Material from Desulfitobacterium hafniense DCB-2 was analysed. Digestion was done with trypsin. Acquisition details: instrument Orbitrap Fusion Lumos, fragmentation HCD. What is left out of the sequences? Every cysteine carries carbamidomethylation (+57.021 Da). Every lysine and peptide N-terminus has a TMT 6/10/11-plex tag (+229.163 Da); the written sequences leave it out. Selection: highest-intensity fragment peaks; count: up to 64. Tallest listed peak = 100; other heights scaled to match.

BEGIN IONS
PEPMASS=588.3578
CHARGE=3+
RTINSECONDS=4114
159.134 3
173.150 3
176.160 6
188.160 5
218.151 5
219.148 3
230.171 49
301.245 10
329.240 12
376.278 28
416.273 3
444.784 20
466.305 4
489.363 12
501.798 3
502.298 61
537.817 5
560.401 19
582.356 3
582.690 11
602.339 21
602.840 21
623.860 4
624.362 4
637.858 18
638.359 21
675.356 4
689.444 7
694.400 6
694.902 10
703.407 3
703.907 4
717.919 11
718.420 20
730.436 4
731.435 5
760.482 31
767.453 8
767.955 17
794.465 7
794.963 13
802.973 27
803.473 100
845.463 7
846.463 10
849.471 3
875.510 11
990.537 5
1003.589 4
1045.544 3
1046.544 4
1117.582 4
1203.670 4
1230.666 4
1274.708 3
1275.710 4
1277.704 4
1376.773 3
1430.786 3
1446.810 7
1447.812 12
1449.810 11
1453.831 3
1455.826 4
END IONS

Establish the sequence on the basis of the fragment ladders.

Precursor neutral mass is 1762.052 Da (m/z 588.3578, charge state 3+).

Reading the y ions from the C-terminus, with water plus a proton (19.018) as the start:
y1 376.278: +357.260 = K(+229.16)
y2 489.363: +113.085 = L/I
y3 560.401: +71.038 = A
y4 689.444: +129.043 = E
y5 760.482: +71.038 = A
y6 875.510: +115.028 = D
y7 990.537: +115.027 = D
Going from the last y ion to the whole peptide (MH+): 772.52 = a gap (residues unknown)

In the b series, reading runs from the N-terminus and begins at a proton (1.007):
b1 329.240: +328.233 = V with the terminal +229.16
b2 416.273: +87.033 = S
b ion 1003.589: +587.316 = a gap (residues unknown)
b ion 1203.670: +200.081 = maybe A + E; order not shown
b ion 1274.708: +71.038 = A
MH+ less water exceeds the last b ion by 470.34, corresponding to maybe K(+229.16) + L/I; order not shown

The complement of y 990.537 lies 357.26 from b 416.273: K(+229.16)

Matched to VSKDDAEAIK, 1762.044 Da calc. These steps cannot tell L from I.

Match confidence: 0.99
Peak assignments: 502.298 [b5++] | 230.171 [whole tag] | 760.482 [y5+] | 376.278 [y1+] | 602.840 [b7++ isotope] | 602.339 [b7++] | 638.359 [b8++ isotope] | 444.784 [b4++] | 560.401 [y3+] | 637.858 [b8++] | 489.363 [y2+] | 329.240 [b1+] | 717.919 [y9++] | 875.510 [y6+] | 301.245 [a1+] | 694.902 [b9++ isotope] | 689.444 [y4+] | 694.400 [b9++] | 537.817 [b6++] | 990.537 [y7+] | 1003.589 [b5+] | 1203.670 [b7+] | 675.356 [internal SKDD] | 1275.710 [b8+ isotope] | 416.273 [b2+] | 1274.708 [b8+] | 582.356 [prec-H2O+++]